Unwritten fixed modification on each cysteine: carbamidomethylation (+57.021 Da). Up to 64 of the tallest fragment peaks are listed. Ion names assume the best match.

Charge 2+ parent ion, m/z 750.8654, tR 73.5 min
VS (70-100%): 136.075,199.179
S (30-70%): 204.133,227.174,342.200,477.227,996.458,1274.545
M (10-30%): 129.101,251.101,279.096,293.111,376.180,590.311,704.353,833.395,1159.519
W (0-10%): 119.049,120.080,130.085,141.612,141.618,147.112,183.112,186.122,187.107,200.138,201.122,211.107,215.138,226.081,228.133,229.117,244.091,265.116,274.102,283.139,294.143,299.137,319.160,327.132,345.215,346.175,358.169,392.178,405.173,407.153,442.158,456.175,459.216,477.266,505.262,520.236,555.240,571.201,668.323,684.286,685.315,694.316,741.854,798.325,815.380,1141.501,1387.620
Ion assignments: a(2) 199.18; imm Y 136.08; y(11) 1274.55; b(2) 227.17; b(3) 342.20; y(9) 996.46; y(5) 477.23; y(2) 204.13; y(8) 833.40; y(4) 376.18; internal DY-CO 251.10; y(7) 704.35; y(1)-H2O 129.10; y(10) 1159.52; internal DY 279.10; y(6) 590.31; internal YE 293.11; internal YY-CO 299.14; y(3) 319.16; y(1) 147.11; internal YY 327.13; a(4) 477.27; internal DYY 442.16; y(2)-H2O 186.12; internal LD 229.12; internal NL-CO 200.14; internal YE-CO 265.12; internal YEN 407.15; y(12) 1387.62; y(1)-NH3 130.09; p-H2O^2 741.85; y(5)-H2O 459.22; internal EN-H2O 226.08; internal LDY 392.18; internal LDYY 555.24; internal EN 244.09; y(2)-NH3 187.11; y(4)-H2O 358.17; y(8)-H2O 815.38; internal TGD 274.10; internal NL 228.13; internal LT 215.14; b(4) 505.26; internal DYYE 571.20; internal YYE 456.18; y(12)-H2O^2 685.32; y(12)^2 694.32; internal LD-CO 201.12; b(5) 668.32; y(10)-H2O 1141.50; internal YENL 520.24
Top hit: ILDYYENLTGDGK 99%
Modifications: none | Precursor error: +1.2 ppm | Explained intensity: 96% | Bond coverage: 12 of 12 | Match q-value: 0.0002

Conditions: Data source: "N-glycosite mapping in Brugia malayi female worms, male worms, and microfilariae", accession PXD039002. Sample source (organism): Brugia malayi. Sample details: material: whole worms; time: adult female; treatment: PNGase F deglycosylation in 18O water; extract: total tryptic peptides (no enrichment). The digesting enzyme was trypsin. Spectra from Q Exactive, fragmentation method HCD.